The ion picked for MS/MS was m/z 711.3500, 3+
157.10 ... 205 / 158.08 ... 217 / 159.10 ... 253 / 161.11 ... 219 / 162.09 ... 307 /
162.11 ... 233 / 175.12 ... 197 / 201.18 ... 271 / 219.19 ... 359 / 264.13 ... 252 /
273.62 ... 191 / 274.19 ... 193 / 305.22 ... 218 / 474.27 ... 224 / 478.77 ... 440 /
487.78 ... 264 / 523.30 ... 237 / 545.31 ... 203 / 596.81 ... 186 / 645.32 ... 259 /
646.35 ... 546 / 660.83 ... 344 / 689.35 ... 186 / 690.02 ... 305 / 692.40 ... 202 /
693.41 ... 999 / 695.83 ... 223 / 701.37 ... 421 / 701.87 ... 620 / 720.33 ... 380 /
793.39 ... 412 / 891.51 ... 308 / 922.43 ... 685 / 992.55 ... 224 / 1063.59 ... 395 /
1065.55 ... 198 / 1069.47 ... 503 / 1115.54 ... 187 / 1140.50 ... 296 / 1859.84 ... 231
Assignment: (+304.21)-VSTTPTTAM(+15.99)EM(+15.99)TAAEVR
Match probability: 99%
Could also be: none close
Mods: an iTRAQ 8-plex tag on the N-terminus, oxidation on M9 and oxidation on M11; Monoisotopic mass: 2131.0444 Da; Precursor mass error: -7.6 ppm; Matched intensity: 48%; Stretches of unproven order: V1-T4, P5-T6, A14-E15
Assignments:
157.10 ... 205 <n/a> / 158.08 ... 217 <n/a> / 159.10 ... 253 <n/a> / 161.11 ... 219 <n/a> / 162.09 ... 307 <n/a> /
162.11 ... 233 <n/a> / 175.12 ... 197 <y1> / 201.18 ... 271 <n/a> / 219.19 ... 359 <n/a> / 264.13 ... 252 <n/a> /
273.62 ... 191 <n/a> / 274.19 ... 193 <y2> / 305.22 ... 218 <tag ion> / 474.27 ... 224 <y4> / 478.77 ... 440 <n/a> /
487.78 ... 264 <n/a> / 523.30 ... 237 <n/a> / 545.31 ... 203 <y5> / 596.81 ... 186 <n/a> / 645.32 ... 259 <n/a> /
646.35 ... 546 <y6> / 660.83 ... 344 <n/a> / 689.35 ... 186 <n/a> / 690.02 ... 305 <precursor-CH4SO^3> / 692.40 ... 202 <n/a> /
693.41 ... 999 <b4> / 695.83 ... 223 <n/a> / 701.37 ... 421 <n/a> / 701.87 ... 620 <n/a> / 720.33 ... 380 <y13^2> /
793.39 ... 412 <y7> / 891.51 ... 308 <b6> / 922.43 ... 685 <y8> / 992.55 ... 224 <b7> / 1063.59 ... 395 <b8> /
1065.55 ... 198 <n/a> / 1069.47 ... 503 <y9> / 1115.54 ... 187 <n/a> / 1140.50 ... 296 <y10> / 1859.84 ... 231 <n/a>

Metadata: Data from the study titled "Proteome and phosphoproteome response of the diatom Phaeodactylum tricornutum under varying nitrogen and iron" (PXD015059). Material from Phaeodactylum tricornutum was analysed. The sample: material: cells; fraction: fraction 4. MS instrument: LTQ Orbitrap Velos.